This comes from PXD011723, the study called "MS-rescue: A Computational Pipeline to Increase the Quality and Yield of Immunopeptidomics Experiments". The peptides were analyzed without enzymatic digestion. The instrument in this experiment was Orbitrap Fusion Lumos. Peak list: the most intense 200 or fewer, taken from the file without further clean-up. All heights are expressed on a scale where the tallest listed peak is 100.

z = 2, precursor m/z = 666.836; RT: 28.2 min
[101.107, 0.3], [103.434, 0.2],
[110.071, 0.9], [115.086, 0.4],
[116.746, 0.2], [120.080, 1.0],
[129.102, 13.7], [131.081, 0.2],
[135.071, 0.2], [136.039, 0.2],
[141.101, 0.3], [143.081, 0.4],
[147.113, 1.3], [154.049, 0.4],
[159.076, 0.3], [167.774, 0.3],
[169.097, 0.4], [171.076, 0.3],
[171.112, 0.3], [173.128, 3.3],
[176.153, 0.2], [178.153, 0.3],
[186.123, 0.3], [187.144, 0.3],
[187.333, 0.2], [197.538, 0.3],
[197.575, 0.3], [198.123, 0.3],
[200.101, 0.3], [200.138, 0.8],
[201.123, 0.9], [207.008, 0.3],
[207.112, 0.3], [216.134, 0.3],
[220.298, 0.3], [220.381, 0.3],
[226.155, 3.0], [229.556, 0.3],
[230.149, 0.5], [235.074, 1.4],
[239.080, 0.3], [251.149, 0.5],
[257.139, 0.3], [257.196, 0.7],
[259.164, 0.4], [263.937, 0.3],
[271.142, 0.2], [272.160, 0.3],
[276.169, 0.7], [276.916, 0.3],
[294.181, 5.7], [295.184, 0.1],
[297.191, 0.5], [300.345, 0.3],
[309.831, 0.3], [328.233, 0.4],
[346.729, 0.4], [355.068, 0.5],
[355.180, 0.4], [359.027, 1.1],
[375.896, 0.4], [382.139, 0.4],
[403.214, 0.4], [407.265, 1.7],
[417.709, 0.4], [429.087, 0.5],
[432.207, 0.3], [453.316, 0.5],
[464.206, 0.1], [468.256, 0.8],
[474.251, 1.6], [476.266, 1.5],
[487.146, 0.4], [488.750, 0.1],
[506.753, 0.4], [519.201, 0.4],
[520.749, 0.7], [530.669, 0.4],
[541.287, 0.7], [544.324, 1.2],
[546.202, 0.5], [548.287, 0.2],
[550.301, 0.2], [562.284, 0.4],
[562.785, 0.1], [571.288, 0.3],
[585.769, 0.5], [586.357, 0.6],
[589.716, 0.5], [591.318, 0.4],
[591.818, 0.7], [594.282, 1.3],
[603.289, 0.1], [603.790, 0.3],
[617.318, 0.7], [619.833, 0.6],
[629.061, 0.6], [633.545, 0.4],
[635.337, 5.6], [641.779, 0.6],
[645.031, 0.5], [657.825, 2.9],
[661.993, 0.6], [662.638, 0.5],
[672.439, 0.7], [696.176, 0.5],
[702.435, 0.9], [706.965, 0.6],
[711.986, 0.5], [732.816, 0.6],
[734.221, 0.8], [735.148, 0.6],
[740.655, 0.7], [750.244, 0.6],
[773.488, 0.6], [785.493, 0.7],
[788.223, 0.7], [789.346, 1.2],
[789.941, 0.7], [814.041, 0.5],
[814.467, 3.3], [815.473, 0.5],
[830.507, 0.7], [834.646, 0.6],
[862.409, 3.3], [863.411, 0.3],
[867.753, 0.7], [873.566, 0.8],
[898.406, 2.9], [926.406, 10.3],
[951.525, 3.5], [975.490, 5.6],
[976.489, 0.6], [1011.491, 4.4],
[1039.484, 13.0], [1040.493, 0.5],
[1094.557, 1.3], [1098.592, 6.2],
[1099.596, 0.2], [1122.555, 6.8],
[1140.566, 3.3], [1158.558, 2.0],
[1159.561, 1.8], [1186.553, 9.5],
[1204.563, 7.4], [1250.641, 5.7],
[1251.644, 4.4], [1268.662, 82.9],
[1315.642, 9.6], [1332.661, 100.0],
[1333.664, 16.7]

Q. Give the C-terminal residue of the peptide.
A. Lysine, K.

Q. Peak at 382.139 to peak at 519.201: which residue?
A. Here the gap is 137.062, a match for histidine (H) with its residue mass of 137.059.

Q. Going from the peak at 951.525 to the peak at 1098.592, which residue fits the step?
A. The gap amounts to 147.067; the matching residue is phenylalanine (F) at residue mass 147.068.

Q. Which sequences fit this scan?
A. SM(+15.99)FHNRHLFK
Estimated confidence: 0.99

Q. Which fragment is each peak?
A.
* 1332.661 = precursor+
* 1333.664 = precursor+ M+1
* 129.102 = y1-H2O+
* 1039.484 = b8+
* 926.406 = b7+
* 1186.553 = b9+
* 1122.555 = b9-CH4SO+
* 1098.592 = y8+
* 294.181 = y2+
* 975.490 = b8-CH4SO+
* 1011.491 = a8+
* 951.525 = y7+
* 814.467 = y6+
* 862.409 = b7-CH4SO+
* 657.825 = precursor-H2O++
* 898.406 = a7+
* 1158.558 = a9+
* 1159.561 = a9+ M+1
* 407.265 = y3+
* 476.266 = y7++
* 235.074 = b2+
* 147.113 = y1+
* 544.324 = y4+
* 789.346 = b6+
* 120.080 = immonium F
* 110.071 = immonium H
* 276.169 = y2-H2O+
* 541.287 = y8-NH3++
* 976.489 = b8-CH4SO+ M+1
* 1040.493 = b8+ M+1
* 815.473 = y6+ M+1
* 382.139 = b3+
* 519.201 = b4+
* 101.107 = immonium K
* 171.076 = b2-CH4SO+
* 863.411 = b7-CH4SO+ M+1
* 1099.596 = y8+ M+1
* 295.184 = y2+ M+1

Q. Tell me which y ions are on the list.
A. y1, y2, y3, y4, y6, y7 and y8.

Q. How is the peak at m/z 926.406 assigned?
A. Peak m/z 926.406 -> b7+: the first 7 residues (SMFHNRH), charge 1+.

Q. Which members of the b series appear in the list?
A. b2, b3, b4, b6, b7, b8 and b9.